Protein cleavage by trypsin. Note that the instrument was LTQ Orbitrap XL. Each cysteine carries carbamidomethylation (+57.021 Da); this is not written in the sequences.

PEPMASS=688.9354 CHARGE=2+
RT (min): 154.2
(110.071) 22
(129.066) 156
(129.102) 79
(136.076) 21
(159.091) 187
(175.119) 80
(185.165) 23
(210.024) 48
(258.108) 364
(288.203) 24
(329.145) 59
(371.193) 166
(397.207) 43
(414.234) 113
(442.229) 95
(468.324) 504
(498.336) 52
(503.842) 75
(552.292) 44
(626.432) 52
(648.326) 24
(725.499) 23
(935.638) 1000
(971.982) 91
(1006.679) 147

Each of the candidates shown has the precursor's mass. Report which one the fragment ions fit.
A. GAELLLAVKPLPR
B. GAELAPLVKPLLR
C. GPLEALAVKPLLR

B

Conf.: 0.99
Matched peaks:
b2+	129.066
y1+	175.119
b3+	258.108
y2+	288.203
b4+	371.193
a5+	414.234
b5+	442.229
y8++	468.324
y4+	498.336
y9++	503.842
y5+	626.432
y6+	725.499
y8+	935.638
y9+	1006.679